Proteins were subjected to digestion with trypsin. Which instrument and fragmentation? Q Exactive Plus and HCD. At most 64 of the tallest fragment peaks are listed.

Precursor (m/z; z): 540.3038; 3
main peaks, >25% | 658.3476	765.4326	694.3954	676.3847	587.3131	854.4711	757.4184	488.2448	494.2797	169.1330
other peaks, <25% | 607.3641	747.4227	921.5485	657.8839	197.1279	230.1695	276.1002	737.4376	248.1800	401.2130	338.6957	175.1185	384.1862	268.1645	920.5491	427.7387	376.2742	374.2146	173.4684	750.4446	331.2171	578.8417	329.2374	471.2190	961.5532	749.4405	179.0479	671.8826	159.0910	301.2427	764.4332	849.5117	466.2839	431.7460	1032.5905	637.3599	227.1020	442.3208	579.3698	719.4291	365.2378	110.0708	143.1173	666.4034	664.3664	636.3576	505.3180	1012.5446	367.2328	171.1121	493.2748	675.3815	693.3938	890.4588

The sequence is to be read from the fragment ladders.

In neutral form, the 3+ precursor at m/z 540.3038 has a mass of 1617.890 Da.

y series, C-terminal end first, starting from the mass of water plus a proton (19.018):
y1 175.1185: +156.1007 = R
y3 401.2130: +226.0945 = a gap (could be E + P, in either order)
y4 488.2448: +87.0318 = S
y5 587.3131: +99.0683 = V
y6 658.3476: +71.0345 = A
y7 757.4184: +99.0708 = V
y8 854.4711: +97.0527 = P
y10 1012.5446: +158.0735 = a gap (could be A + S, or G + T, in either order)
Mass difference, last y ion to MH+: 606.35 = a gap of unknown composition

From a start of one proton (1.007), the b ions read from the N-terminal end:
b1 331.2171: +330.2098 = T with the terminal +229.16
b2 494.2797: +163.0626 = Y
b3 607.3641: +113.0844 = L/I
b4 694.3954: +87.0313 = S
b5 765.4326: +71.0372 = A
b7 961.5532: +196.1206 = a gap (could be P + V, in either order)
b8 1032.5905: +71.0373 = A

Putting the steps together: [TMT6plex]-TYLSAPVAVS[gap 226.0945]R. This is not a full sequence. I and L are not distinguished.

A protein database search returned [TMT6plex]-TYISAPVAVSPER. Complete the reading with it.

Gap 226.0945 -> PE (226.095)
The whole peptide comes to 1617.893 Da, against 1617.890 measured.

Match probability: 99%
Fragment matches: 143.1173 = internal VA-28; 169.1330 = internal PV-28; 171.1121 = internal VA; 175.1185 = y1; 197.1279 = internal PV; 227.1020 = internal PE; 230.1695 = intact tag; 268.1645 = internal APV; 331.2171 = b1; 367.2328 = internal PVAV; 384.1862 = y3-17; 401.2130 = y3; 427.7387 = y8(2+); 466.2839 = a2; 471.2190 = y4-17; 488.2448 = y4; 494.2797 = b2; 579.3698 = a3; 587.3131 = y5; 607.3641 = b3; 658.3476 = y6; 666.4034 = a4; 676.3847 = b4-18; 694.3954 = b4; 737.4376 = a5; 747.4227 = b5-18; 757.4184 = y7; 765.4326 = b5; 854.4711 = y8; 961.5532 = b7; 1012.5446 = y10; 1032.5905 = b8